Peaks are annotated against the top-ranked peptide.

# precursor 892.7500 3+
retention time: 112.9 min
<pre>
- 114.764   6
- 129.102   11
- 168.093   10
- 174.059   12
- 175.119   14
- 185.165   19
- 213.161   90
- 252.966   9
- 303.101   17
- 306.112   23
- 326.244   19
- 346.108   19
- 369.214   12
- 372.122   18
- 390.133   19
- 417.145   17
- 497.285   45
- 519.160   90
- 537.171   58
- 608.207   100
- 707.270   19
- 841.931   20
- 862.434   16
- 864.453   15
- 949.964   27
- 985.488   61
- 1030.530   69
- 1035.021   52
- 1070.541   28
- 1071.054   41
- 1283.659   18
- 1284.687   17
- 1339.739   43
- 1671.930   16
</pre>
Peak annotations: 175.119 = y1 | 862.434 = y9 | 1030.530 = y11 | 1283.659 = y14 | 841.931 = y18++ | 949.964 = y20++ | 985.488 = y21++ | 1035.021 = y22++ | 1070.541 = y23++ | 174.059 = b1 | 303.101 = b2 | 390.133 = b3 | 537.171 = b4 | 608.207 = b5 | 707.270 = b6 | 372.122 = b3-H2O | 519.160 = b4-H2O | 306.112 = internal SM[+15.9949]A
Potential peptides:
* [+42.0106]-MESM[+15.9949]AVATDGGERPGVPAGSGLSASQR, high
Mods: acetylation on the N-terminus and oxidation on M4
Matched intensity: 63%

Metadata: Source organism: Homo sapiens. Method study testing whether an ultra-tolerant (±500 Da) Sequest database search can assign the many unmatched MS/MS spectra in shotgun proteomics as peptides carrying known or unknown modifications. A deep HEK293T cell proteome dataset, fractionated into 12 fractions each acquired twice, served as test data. Sample conditions: strain: HEK293T; material: cells; method: Q Exactive, data-dependent MS/MS. The proteins had been digested by trypsin. The fragmentation method was HCD.